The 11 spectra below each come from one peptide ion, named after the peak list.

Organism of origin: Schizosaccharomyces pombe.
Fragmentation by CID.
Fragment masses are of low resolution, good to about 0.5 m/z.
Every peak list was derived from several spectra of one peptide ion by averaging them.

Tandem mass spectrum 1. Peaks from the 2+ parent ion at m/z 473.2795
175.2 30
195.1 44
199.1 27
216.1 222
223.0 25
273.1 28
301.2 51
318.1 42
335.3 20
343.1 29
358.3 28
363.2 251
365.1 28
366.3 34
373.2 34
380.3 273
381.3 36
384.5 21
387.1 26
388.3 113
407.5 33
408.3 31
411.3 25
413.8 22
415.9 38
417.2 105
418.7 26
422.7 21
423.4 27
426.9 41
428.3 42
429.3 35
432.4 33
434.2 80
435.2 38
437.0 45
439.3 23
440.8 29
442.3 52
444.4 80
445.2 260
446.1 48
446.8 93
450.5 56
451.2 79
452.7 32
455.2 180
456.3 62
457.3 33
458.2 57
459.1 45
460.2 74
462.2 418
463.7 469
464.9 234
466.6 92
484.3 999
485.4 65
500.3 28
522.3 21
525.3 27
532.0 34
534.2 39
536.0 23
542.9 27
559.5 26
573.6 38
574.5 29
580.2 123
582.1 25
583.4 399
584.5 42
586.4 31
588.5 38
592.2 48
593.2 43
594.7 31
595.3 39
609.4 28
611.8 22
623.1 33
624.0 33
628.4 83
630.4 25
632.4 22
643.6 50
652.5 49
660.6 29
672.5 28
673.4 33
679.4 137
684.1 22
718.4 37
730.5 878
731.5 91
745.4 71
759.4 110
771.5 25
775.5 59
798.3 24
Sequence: TNFVPLVR (prob. 99%)
Calculated mass: 944.5444 Da; Taxon: Schizosaccharomyces pombe; Stretches of unproven order: T1-N2, P5-V7
Peak assignments: 484.3 [y4] | 730.5 [y6] | 462.2 [b4] | 583.4 [y5] | 445.2 [b4-NH3] | 363.2 [b3] | 216.1 [b2] | 731.5 [y6 iso1] | 434.2 [a4] | 485.4 [y4 iso1] | 446.1 [b4-NH3 iso1] | 584.5 [y5 iso1] | 175.2 [y1] | 199.1 [b2-NH3] | 771.5 [b7]

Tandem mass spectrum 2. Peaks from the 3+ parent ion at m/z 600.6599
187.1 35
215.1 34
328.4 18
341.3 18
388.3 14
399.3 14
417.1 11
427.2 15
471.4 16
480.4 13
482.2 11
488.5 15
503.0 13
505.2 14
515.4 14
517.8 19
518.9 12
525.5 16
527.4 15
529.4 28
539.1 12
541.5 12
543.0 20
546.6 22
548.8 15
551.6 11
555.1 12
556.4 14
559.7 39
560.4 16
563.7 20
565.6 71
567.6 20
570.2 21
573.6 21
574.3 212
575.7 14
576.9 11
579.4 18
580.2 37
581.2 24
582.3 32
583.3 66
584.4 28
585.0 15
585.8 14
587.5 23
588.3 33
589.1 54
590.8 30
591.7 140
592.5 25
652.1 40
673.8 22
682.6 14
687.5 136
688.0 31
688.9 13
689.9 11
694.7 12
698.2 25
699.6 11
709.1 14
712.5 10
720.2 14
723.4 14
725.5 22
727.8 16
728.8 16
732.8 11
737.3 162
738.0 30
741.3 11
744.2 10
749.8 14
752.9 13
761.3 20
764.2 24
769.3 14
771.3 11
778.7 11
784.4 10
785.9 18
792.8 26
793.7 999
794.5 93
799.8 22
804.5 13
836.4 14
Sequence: TILVALANATAQYHADK (prob. 98%)
Calculated mass: 1798.9577 Da; Taxon: Schizosaccharomyces pombe; Stretches of unproven order: T1-I2, L6-A7, N8-A11, Q12-K17
Peak assignments: 793.7 [y15(2+)] | 737.3 [y14(2+)] | 687.5 [y13(2+)] | 652.1 [y12(2+)] | 559.7 [y10(2+)] | 187.1 [a2] | 215.1 [b2] | 761.3 [y6]

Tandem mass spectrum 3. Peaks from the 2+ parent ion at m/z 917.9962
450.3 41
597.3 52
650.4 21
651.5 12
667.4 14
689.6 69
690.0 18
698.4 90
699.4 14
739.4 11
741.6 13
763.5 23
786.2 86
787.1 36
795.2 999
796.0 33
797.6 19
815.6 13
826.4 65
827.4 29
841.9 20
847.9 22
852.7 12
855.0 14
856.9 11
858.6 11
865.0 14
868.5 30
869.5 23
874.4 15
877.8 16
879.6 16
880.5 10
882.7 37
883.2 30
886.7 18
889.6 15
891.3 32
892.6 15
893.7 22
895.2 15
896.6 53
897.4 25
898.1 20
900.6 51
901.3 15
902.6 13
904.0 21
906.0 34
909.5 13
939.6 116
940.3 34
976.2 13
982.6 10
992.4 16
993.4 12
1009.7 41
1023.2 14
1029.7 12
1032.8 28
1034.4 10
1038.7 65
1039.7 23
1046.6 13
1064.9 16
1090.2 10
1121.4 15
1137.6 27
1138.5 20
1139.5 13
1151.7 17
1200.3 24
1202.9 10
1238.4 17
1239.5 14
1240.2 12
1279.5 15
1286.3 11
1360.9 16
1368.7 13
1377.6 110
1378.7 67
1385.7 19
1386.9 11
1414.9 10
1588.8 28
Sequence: VFPNPELVLQTFFQR (prob. 99%)
Calculated mass: 1833.9778 Da; Taxon: Schizosaccharomyces pombe; Stretches of unproven order: V1-F2, P3-N4, P5-L7, F13-R15
Peak assignments: 795.2 [y13(2+)] | 939.6 [y7] | 1377.6 [y11] | 698.4 [y5] | 786.2 [y13-H2O(2+)] | 689.6 [y11(2+)] | 1378.7 [y11 iso1] | 1038.7 [y8] | 826.4 [y6] | 896.6 [b8] | 597.3 [y4] | 1009.7 [b9] | 450.3 [y3] | 827.4 [y6 iso1] | 1588.8 [y13] | 1137.6 [b10] | 897.4 [b8 iso1] | 1039.7 [y8 iso1] | 1138.5 [b10 iso1] | 699.4 [y5 iso1]

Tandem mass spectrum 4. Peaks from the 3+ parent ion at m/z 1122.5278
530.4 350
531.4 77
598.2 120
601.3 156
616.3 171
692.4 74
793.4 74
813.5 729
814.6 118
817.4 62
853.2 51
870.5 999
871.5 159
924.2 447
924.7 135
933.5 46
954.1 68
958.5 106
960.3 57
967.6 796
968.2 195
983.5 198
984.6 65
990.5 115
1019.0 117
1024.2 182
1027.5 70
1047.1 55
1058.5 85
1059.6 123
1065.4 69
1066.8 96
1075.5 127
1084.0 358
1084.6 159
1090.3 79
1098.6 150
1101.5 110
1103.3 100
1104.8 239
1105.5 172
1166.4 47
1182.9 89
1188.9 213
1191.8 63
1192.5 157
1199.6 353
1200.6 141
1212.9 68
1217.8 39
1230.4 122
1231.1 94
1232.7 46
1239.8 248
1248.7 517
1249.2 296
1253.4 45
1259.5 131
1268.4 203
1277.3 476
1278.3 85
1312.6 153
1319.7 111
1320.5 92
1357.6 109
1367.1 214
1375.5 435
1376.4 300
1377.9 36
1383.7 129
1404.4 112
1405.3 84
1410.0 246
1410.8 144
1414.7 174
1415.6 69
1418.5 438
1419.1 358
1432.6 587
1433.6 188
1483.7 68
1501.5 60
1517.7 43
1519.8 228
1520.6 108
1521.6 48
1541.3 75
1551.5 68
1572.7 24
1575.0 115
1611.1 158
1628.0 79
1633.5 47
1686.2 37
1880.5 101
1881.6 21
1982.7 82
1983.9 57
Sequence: TALDSQPNYEEALSNM[Oxidation]TTAITDLGPDAPSQAK (prob. 99%)
Calculated mass: 3364.5617 Da; Taxon: Schizosaccharomyces pombe; Stretches of unproven order: T1-Q6, P7-Y9, P25-D26, P28-Q30, A31-K32
Peak assignments: 870.5 [y9] | 967.6 [y19(2+)] | 813.5 [y8] | 1432.6 [b13] | 1248.7 [b23(2+) or b11] | 1277.3 [b24(2+)] | 924.2 [y18(2+)] | 1418.5 [b27(2+)] | 1375.5 [y26(2+)] | 1084.0 [b20(2+)] | 1199.6 [y12] | 530.4 [y5] | 1239.8 [b23-H2O(2+)] | 1519.8 [b14] | 1188.9 [y23(2+)] | 1268.4 [b24-H2O(2+)] | 983.5 [y10] | 1433.6 [b13 iso1] | 1024.2 [y20(2+)] | 1414.7 [b13-H2O] | 616.3 [b6] | 871.5 [y9 iso1] | 1192.5 [b22(2+)] | 601.3 [y6] | 1312.6 [y13] | 1098.6 [y11] | 1200.6 [y12 iso1] | 1383.7 [y14] | 1059.6 [y21(2+)] | 814.6 [y8 iso1] | 1575.0 [b30(2+)] | 990.5 [b9] | 1319.7 [b12] | 1101.5 [b10-H2O] | 958.5 [y19-H2O(2+)] | 1320.5 [b12 iso1] | 531.4 [y5 iso1] | 793.4 [y16(2+)] | 692.4 [y14(2+)] | 1027.5 [b19(2+)] | 1415.6 [b13-H2O iso1] | 984.6 [y10 iso1] | 817.4 [b15(2+)]

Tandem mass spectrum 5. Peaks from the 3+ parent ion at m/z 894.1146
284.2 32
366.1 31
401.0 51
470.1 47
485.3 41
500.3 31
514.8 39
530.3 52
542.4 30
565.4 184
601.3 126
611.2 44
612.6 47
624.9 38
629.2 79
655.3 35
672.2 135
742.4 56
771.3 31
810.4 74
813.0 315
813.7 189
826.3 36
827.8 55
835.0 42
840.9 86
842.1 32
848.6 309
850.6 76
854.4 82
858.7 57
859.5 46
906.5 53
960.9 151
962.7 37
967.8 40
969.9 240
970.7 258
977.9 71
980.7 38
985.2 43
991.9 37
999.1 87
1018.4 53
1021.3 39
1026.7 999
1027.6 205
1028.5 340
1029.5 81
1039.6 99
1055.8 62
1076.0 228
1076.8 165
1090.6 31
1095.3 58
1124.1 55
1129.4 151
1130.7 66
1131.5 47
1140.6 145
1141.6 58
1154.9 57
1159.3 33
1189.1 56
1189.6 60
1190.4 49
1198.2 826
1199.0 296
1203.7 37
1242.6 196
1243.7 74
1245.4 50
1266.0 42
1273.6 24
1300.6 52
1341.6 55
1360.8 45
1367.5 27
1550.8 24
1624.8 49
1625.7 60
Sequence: WVDEVLENAPWVITPEFLEEHK (prob. 99%)
Calculated mass: 2679.3221 Da; Taxon: Schizosaccharomyces pombe; Stretches of unproven order: W1-V2, E7-N8, P10-W11, P15-F17, L18-E20, H21-K22
Peak assignments: 1026.7 [y17(2+)] | 1198.2 [y20(2+)] | 1028.5 [y8] | 813.0 [y13(2+)] | 848.6 [y14(2+)] | 969.9 [y16(2+)] | 1076.0 [y18(2+)] | 1242.6 [y10] | 565.4 [y9(2+)] | 1129.4 [y9] | 960.9 [y16-H2O(2+)] | 1140.6 [y19(2+)] | 601.3 [a5] | 1039.6 [b9-NH3] | 1029.5 [y8 iso1] | 629.2 [b5] | 1243.7 [y10 iso1] | 1625.7 [y13 iso1] | 742.4 [b6] | 1341.6 [y11] | 530.3 [b4] | 401.0 [b3] | 1624.8 [y13] | 611.2 [b5-H2O] | 514.8 [y8(2+)] | 655.3 [y5] | 284.2 [y2]

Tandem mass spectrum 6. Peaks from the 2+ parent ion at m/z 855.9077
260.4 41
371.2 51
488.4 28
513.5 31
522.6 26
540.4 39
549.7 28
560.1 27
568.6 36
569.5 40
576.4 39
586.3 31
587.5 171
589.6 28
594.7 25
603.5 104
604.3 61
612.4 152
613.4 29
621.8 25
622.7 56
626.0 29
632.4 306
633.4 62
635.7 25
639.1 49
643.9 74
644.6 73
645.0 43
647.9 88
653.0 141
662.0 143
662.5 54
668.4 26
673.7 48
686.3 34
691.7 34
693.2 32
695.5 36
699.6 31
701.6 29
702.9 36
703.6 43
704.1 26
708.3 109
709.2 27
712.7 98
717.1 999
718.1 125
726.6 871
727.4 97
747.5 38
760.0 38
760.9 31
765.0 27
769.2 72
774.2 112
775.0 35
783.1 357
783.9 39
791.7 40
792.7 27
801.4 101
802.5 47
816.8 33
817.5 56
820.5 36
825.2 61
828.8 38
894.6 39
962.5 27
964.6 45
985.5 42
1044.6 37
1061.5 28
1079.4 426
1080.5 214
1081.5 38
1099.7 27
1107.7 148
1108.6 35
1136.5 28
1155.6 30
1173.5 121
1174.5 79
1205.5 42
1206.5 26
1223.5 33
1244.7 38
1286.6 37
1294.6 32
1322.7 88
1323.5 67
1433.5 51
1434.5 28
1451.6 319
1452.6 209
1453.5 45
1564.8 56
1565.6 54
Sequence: YDSTHGRFDGSVEIK (prob. 99%)
Calculated mass: 1709.8009 Da; Taxon: Schizosaccharomyces pombe; Stretches of unproven order: Y1-D2, S3-T4, G6-R7
Peak assignments: 717.1 [y13(2+)] | 726.6 [b13(2+)] | 1079.4 [b9] | 783.1 [b14(2+)] | 1451.6 [b13] | 632.4 [y6] | 1080.5 [b9 iso1] | 1452.6 [b13 iso1] | 612.4 [b11(2+)] | 1107.7 [y10] | 662.0 [b12(2+)] | 653.0 [b12-H2O(2+)] | 603.5 [b11-H2O(2+)] | 1322.7 [b12] | 1323.5 [b12 iso1] | 1564.8 [b14] | 817.5 [b7] | 371.2 [y3-H2O] | 964.6 [b8] | 1205.5 [b11-H2O] | 260.4 [y2] | 894.6 [y8] | 576.4 [a5] | 1244.7 [y11] | 747.5 [y7] | 1223.5 [b11] | 586.3 [b5-H2O] | 1136.5 [b10] | 1061.5 [b9-H2O] | 488.4 [y4]

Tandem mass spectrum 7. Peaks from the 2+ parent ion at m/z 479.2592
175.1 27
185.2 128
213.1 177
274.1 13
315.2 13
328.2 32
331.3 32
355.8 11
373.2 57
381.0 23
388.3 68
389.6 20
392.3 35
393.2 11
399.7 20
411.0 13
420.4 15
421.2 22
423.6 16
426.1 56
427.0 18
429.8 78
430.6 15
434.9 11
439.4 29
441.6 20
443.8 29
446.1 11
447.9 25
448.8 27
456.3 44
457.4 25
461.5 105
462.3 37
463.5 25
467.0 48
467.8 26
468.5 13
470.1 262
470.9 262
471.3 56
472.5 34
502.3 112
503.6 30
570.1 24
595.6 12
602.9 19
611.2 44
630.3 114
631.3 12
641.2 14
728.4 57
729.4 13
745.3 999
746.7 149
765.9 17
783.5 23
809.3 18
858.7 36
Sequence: VIDQNGGVR (prob. 99%)
Calculated mass: 956.5039 Da; Taxon: Schizosaccharomyces pombe; Stretches of unproven order: G7-V8
Peak assignments: 745.3 [y7] | 470.1 [precursor-H2O(2+)] | 213.1 [b2] | 185.2 [a2] | 630.3 [y6] | 502.3 [y5] | 429.8 [y8(2+)] | 388.3 [y4] | 728.4 [y7-NH3] | 373.2 [y7(2+)] | 456.3 [b4] | 331.3 [y3] | 328.2 [b3] | 175.1 [y1] | 783.5 [b8] | 729.4 [y7-NH3 iso1] | 631.3 [y6 iso1]

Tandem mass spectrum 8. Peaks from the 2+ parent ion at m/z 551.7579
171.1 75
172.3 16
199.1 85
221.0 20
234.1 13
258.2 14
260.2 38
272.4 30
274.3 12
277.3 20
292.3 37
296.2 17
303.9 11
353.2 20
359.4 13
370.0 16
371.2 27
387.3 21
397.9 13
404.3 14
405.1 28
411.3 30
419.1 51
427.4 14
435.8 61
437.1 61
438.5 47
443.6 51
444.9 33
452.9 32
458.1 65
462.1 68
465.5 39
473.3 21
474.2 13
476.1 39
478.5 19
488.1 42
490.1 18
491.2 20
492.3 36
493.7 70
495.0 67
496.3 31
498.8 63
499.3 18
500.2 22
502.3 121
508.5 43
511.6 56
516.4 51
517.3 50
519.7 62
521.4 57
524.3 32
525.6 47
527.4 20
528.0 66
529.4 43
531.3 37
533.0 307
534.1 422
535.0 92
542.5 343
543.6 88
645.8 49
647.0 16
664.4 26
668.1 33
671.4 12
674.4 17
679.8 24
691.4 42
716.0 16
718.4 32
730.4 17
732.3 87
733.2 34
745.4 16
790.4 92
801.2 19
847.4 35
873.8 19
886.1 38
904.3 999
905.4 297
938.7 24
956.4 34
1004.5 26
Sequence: VVGDSSM[Oxidation]YTK (prob. 99%)
Calculated mass: 1101.5012 Da; Taxon: Schizosaccharomyces pombe; Stretches of unproven order: S6-M7, Y8-T9
Peak assignments: 904.3 [y8] | 542.5 [precursor-H2O(2+)] | 905.4 [y8 iso1] | 502.3 [y9(2+)] | 732.3 [y6] | 199.1 [b2] | 171.1 [a2] | 458.1 [b5] | 847.4 [y7] | 733.2 [y6 iso1] | 956.4 [b9] | 411.3 [y3] | 371.2 [b4] | 353.2 [b4-H2O]

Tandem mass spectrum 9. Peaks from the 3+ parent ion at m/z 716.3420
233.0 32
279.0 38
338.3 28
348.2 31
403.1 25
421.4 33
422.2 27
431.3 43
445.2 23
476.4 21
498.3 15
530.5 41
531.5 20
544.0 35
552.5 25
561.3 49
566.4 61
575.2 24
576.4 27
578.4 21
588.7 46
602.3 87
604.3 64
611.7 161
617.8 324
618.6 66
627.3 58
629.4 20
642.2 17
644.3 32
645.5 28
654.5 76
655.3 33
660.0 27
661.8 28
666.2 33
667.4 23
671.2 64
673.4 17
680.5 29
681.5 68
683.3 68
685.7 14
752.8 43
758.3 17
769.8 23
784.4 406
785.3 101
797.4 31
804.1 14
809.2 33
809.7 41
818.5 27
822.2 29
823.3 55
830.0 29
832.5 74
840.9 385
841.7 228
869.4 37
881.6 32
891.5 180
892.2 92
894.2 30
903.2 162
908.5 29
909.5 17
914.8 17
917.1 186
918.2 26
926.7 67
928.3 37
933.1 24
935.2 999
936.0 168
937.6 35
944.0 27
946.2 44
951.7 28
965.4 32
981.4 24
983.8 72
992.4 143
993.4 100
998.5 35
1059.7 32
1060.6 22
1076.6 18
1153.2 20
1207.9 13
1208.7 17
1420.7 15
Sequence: YDSTLM[Oxidation]LTFIENHDLYR (prob. 99%)
Calculated mass: 2146.0041 Da; Taxon: Schizosaccharomyces pombe; Stretches of unproven order: T8-F9, I10-H13, D14-R17
Peak assignments: 935.2 [y15(2+)] | 784.4 [y12(2+)] | 840.9 [y13(2+)] | 617.8 [y15-H2O(3+)] | 891.5 [y14(2+)] | 992.4 [y16(2+)] | 654.5 [y10(2+)] | 566.4 [y4] | 530.5 [y8(2+)] | 279.0 [b2] | 1420.7 [y11]

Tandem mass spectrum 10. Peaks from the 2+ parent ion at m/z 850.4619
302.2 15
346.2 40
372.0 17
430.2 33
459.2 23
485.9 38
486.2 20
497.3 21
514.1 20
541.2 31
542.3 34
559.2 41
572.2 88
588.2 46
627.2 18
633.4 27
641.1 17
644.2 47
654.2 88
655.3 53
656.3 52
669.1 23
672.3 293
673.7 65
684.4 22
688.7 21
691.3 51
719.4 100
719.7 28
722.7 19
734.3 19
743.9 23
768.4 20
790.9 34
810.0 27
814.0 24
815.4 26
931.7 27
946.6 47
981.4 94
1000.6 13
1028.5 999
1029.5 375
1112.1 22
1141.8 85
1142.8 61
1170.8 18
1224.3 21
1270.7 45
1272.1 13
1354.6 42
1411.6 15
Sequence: WDQEIPVLFLIGGGR (prob. 99%)
Calculated mass: 1698.9093 Da; Taxon: Schizosaccharomyces pombe; Stretches of unproven order: W1-Q3, V7-L8, G12-R15
Peak assignments: 1028.5 [y10] | 1029.5 [y10 iso1] | 672.3 [b5] | 719.4 [y7] | 981.4 [b8] | 572.2 [y6] | 654.2 [b5-H2O] | 1141.8 [y11] | 1142.8 [y11 iso1] | 644.2 [a5] | 1270.7 [y12] | 1354.6 [b11] | 559.2 [b4] | 346.2 [y4] | 542.3 [b4-NH3] | 430.2 [b3] | 541.2 [b4-H2O] | 931.7 [y9] | 815.4 [y8-NH3] | 459.2 [y5]

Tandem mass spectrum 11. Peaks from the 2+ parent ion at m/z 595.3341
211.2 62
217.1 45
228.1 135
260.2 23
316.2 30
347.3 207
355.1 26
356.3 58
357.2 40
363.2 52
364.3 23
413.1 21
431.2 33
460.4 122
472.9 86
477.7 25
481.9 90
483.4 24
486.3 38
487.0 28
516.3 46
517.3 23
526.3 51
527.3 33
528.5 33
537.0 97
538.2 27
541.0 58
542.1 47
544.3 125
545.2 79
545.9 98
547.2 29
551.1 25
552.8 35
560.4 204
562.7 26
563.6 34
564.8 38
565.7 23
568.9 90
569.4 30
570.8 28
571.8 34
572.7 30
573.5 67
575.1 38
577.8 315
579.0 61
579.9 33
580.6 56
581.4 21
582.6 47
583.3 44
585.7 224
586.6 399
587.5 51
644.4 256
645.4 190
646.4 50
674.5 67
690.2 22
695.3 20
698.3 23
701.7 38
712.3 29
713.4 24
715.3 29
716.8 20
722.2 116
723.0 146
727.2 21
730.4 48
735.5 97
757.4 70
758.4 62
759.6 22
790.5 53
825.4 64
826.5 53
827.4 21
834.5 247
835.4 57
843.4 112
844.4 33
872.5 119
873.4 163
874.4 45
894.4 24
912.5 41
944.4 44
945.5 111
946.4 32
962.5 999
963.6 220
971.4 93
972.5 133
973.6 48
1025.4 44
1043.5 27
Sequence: VQQC[Carbamidomethyl]TLLSIK (prob. 99%)
Calculated mass: 1188.6536 Da; Taxon: Schizosaccharomyces pombe; Stretches of unproven order: T5-L6
Peak assignments: 962.5 [y8] | 586.6 [precursor-H2O(2+)] | 834.5 [y7] | 963.6 [y8 iso1] | 347.3 [y3] | 228.1 [b2] | 460.4 [y4] | 843.4 [b7] | 945.5 [y8-NH3] | 545.9 [y9(2+)] | 537.0 [y9-H2O(2+)] | 481.9 [y8(2+)] | 472.9 [y8-H2O(2+)] | 674.5 [y6] | 825.4 [b7-H2O] | 211.2 [b2-NH3] | 835.4 [y7 iso1] | 730.4 [b6] | 516.3 [b4] | 912.5 [b8-H2O] | 844.4 [b7 iso1] | 946.4 [y8-NH3 iso1] | 712.3 [b6-H2O] | 1043.5 [b9] | 260.2 [y2]